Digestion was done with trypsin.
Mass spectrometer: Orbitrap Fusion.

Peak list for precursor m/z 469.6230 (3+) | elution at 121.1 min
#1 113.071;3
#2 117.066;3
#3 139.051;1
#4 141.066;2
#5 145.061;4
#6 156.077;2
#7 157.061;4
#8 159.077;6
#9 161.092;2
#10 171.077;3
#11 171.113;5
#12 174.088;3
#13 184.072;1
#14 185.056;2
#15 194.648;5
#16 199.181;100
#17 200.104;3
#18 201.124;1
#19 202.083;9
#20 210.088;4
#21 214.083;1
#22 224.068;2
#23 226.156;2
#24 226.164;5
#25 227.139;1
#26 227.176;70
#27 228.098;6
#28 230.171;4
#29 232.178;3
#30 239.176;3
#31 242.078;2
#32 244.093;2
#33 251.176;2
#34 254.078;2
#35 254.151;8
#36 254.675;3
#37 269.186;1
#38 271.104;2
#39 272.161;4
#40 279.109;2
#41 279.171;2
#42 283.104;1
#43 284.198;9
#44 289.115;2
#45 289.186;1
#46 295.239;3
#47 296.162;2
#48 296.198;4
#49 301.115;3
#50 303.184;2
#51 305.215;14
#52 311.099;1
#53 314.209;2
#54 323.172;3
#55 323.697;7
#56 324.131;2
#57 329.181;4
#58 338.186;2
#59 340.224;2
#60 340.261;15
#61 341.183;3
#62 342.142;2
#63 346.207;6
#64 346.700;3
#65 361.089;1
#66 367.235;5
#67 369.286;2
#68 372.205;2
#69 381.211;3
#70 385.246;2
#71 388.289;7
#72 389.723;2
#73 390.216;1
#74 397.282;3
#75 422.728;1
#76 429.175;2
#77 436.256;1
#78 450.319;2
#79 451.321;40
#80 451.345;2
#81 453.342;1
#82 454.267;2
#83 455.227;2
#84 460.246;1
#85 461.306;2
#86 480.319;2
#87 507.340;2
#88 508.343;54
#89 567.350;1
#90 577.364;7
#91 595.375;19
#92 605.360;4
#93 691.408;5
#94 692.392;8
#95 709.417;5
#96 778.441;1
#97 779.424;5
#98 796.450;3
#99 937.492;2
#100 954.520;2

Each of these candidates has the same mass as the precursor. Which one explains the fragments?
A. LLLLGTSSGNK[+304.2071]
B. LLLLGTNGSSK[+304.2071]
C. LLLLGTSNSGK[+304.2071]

Select C (LLLLGTSNSGK[+304.2071]). Tally of matched b and y ions: 8 for A, 7 for B and 11 for C.

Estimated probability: 99%
Ions assigned: y1 at 451.321; y1²⁺ at 226.164; y2 at 508.343; y2²⁺ at 254.675; y3 at 595.375; y4 at 709.417; y5 at 796.450; y7 at 954.520; b2 at 227.176; b3 at 340.261; b4 at 453.342; y3-H2O at 577.364; y3-H2O²⁺ at 289.186; y4-H2O at 691.408; y4-NH3 at 692.392; y4-H2O²⁺ at 346.207; y4-NH3²⁺ at 346.700; y5-H2O at 778.441; y5-NH3 at 779.424; y5-H2O²⁺ at 389.723; y5-NH3²⁺ at 390.216; y7-NH3 at 937.492; a2 at 199.181; int(SG-CO) at 117.066; int(GT-H2O) at 141.066; int(SG) at 145.061; int(GT) at 159.077; int(LG) at 171.113; int(SN-CO) at 174.088; int(SN-H2O) at 184.072; int(SN) at 202.083; int(LGT-H2O) at 254.151; int(SNS-H2O) at 271.104; int(LGT) at 272.161; int(LLG) at 284.198; int(SNS) at 289.115; int(LLGT) at 385.246; int(LLLG) at 397.282; intact tag at 305.215